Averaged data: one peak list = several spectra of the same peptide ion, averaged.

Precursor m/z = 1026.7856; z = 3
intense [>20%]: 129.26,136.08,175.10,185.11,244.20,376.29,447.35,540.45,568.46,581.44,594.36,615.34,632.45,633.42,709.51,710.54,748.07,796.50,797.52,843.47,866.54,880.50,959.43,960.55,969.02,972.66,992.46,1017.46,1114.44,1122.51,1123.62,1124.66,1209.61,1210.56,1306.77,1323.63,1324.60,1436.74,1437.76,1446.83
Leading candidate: KM(+15.99)DQLPSYTGGDQGFLN(+0.98)SYYSDFANSR (about even, 40%) / KM(+15.99)DQLPSYTGGDQ(+0.98)GFLNSYYSDFANSR (about even, 40%) / KM(+15.99)DQ(+0.98)LPSYTGGDQGFLNSYYSDFANSR (less likely, 20%)
Identified fragments (best match):
136.08: immonium Y
175.10: y(1)+
244.20: y(2)-H2O+
376.29: y(3)+
447.35: y(4)+
594.36: y(5)+
615.34: b(5)-NH3+
632.45: b(5)+
633.42: b(5)+ isotope
709.51: y(6)+
748.07: b(14)++
796.50: y(7)+
797.52: y(7)+ isotope
959.43: y(8)+
960.55: y(8)+ isotope
1122.51: y(9)+
1209.61: y(10)+
1210.56: y(10)+ isotope

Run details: The sample was prepared from Zea mays. MS/MS fragmentation: HCD. Fragments were measured at unit resolution, so match them within 0.5 m/z.